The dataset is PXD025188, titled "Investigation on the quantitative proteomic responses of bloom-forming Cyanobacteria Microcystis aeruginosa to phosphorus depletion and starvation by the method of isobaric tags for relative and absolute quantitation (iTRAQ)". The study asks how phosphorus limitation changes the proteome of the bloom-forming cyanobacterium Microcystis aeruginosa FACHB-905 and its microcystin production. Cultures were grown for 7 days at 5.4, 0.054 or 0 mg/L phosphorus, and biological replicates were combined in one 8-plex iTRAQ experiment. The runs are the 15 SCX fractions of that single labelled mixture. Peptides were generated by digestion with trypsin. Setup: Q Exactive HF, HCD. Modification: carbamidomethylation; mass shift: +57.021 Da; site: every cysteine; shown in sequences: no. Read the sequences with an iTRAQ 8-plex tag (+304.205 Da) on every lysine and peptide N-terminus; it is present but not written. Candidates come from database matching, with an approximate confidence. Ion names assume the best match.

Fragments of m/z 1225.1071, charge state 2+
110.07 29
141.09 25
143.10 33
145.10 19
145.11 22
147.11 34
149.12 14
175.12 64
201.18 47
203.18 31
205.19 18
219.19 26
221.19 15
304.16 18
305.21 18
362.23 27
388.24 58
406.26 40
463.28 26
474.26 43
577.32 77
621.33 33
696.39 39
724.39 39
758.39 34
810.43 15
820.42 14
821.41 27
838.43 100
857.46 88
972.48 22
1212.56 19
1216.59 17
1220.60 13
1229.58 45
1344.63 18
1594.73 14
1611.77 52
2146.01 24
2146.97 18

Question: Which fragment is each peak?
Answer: y1 +R 175.12, y2 +E 304.16, y4 +AV 474.26, y5 +F 621.33, y6 +H 758.39, y7 +V 857.46, y8 +D 972.48, y10 +QE 1229.58, y11 +D 1344.63, y14 +PGI 1611.77, b1 +T 406.26, b2 +G 463.28, b3 +N 577.32, b4 +F 724.39, b5 +N 838.43, b9 1220.60, b17 2146.01, y10-17 1212.56, y14-17 1594.73, b5-18 820.42, b5-17 821.41, a4 696.39, a5 810.43, prec-17^2 1216.59, Imm-H 110.07

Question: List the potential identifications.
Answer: TGNFNPGIDQEDVHFAVER (prob. 99%)

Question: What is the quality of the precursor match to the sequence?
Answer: By calculation the m/z is 1225.1061, which means an error of +0.8 ppm.

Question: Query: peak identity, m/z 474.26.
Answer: m/z 474.26: y4, the last 4 residues (AVER), charge 1+.

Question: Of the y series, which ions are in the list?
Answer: y1, y2, y4, y5, y6, y7, y8, y10, y11 and y14.

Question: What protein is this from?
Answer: Argininosuccinate lyase (argH, B0JXI2), residues 74 to 92.